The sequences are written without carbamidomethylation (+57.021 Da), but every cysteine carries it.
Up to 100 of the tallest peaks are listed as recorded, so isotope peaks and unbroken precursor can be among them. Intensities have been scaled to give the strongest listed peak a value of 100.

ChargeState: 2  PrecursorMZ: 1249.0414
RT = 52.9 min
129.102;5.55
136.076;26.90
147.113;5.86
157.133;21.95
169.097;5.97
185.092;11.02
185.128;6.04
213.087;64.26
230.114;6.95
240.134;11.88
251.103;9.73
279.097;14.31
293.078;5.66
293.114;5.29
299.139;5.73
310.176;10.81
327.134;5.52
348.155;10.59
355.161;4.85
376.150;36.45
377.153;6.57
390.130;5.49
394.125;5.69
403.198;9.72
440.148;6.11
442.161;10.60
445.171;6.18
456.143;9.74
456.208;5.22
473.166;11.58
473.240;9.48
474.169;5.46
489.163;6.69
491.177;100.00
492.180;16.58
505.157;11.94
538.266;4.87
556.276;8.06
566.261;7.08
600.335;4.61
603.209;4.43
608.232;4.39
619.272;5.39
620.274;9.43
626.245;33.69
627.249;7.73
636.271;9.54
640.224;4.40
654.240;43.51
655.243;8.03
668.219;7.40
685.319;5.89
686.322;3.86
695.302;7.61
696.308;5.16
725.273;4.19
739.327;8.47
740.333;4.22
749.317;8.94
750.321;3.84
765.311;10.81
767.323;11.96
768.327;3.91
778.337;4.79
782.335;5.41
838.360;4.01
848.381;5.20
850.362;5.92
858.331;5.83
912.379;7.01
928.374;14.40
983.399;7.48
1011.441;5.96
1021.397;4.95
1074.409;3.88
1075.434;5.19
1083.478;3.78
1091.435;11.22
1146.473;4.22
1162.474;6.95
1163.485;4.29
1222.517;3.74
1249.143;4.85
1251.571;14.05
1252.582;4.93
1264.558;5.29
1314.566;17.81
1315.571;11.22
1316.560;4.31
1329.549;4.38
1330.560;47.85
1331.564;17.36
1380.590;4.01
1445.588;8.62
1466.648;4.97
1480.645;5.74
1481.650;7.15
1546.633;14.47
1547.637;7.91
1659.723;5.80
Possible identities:
  AIPDYDYITDPAAYYEM[+31.9898]YYK | 90%
Calculated mass: 2496.0719 Da
Error: -1.5 ppm
Matched intensity: 53%
Bond coverage: 13 of 19
Stretches of unproven order: A1-I2, P3-Y7, P11-A12
What each peak is: 129.102 y1-H2O; 136.076 imm(Y); 147.113 y1; 157.133 a2; 185.128 b2; 240.134 int. PAA; 310.176 y2; 355.161 int. DPAA; 376.150 int. PDY; 377.153 int. PDY M+1; 394.125 int. DYD; 403.198 int. PAAY; 442.161 int. YDY; 456.143 int. YEM[+31.9898]; 456.208 y3-NH3; 473.240 y3; 491.177 int. PDYD; 492.180 int. PDYD M+1; 566.261 int. PAAYY; 636.271 y4; 654.240 int. PDYDY; 655.243 int. PDYDY M+1; 695.302 int. PAAYYE; 696.308 int. PAAYYE M+1; 765.311 y5; 767.323 int. PDYDYI; 768.327 int. PDYDYI M+1; 838.360 b7; 928.374 y6; 1074.409 y7-NH3; 1091.435 y7; 1162.474 y8; 1163.485 y8 M+1; 1330.560 y10; 1331.564 y10 M+1; 1445.588 y11; 1546.633 y12; 1547.637 y12 M+1; 1659.723 y13

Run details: Derived from Prevotella intermedia ATCC 25611 = DSM 20706. Protease: trypsin. Mass spectrometer: Orbitrap Fusion Lumos.